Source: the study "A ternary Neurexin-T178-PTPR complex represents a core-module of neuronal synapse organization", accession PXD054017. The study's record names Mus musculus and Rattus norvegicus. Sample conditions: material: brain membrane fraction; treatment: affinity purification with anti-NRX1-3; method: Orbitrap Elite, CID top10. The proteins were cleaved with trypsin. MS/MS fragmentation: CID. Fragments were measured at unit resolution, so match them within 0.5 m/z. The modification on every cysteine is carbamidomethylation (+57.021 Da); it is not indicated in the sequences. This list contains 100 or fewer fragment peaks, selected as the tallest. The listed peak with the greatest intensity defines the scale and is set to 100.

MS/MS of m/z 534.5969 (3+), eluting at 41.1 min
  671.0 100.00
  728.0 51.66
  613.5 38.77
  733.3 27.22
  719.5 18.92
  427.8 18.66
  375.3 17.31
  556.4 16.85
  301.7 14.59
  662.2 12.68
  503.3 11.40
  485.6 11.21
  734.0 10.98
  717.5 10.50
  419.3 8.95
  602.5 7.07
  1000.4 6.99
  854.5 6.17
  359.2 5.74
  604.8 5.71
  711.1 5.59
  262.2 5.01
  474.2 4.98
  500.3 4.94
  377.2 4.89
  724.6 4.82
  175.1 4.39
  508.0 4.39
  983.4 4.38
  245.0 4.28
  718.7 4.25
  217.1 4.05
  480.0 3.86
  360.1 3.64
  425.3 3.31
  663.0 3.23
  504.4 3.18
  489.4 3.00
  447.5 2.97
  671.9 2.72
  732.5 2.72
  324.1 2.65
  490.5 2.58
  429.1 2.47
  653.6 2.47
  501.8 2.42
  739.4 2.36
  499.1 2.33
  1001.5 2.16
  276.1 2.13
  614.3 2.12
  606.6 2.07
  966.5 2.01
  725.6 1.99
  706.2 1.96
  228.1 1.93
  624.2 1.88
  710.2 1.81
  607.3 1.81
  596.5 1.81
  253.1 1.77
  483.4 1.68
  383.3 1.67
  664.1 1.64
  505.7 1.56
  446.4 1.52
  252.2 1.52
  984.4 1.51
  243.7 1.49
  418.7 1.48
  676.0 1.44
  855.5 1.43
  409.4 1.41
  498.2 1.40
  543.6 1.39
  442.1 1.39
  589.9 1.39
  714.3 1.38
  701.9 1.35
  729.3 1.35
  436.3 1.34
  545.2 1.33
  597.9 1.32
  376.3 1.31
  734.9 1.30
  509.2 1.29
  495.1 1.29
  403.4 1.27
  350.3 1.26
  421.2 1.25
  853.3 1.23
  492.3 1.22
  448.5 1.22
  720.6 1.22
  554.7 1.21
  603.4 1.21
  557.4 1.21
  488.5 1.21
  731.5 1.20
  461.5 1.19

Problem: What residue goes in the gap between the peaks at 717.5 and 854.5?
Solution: A gap of 137.0 fits histidine (H), residue mass 137.1.

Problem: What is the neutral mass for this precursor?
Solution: In daltons, 1600.769, from (m/z − 1.00728) × 3.

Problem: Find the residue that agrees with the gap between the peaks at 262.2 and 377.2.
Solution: Here the gap is 115.0, a match for aspartate (D) with its residue mass of 115.0.

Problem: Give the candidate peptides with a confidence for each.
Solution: FNDNAWHDVKVTR
Probability correct: 99%

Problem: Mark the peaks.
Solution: y1 at 175.1, b2 at 262.2, y2 at 276.1, y5^2 at 301.7, y3 at 375.3, y3 13C at 376.3, b3 at 377.2, y7^2 at 427.8, b4-NH3 at 474.2, y12^3 at 485.6, y4 at 503.3, y4 13C at 504.4, y9^2 at 556.4, y5 at 602.5, y5 13C at 603.4, y10^2 at 613.5, y11-H2O^2 or y11-NH3^2 at 662.2, y11^2 at 671.0, y6 at 717.5, y6 13C at 718.7, y12^2 at 728.0, y7 at 854.5, y7 13C at 855.5, b8-NH3 at 983.4, b8-NH3 13C at 984.4, b8 at 1000.4, b8 13C at 1001.5

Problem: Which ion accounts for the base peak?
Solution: The annotation at m/z 671.0 is y11^2, which stands for the last 11 residues (DNAWHDVKVTR), charge 2+.

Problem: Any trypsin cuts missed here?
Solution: 1 altogether: after K10.

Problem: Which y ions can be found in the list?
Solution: y1, y2, y3, y4, y5, y6, y7, y9, y10, y11 and y12.

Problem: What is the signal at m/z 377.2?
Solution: The identity of the m/z 377.2 peak is b3: the first 3 residues (FND), charge 1+.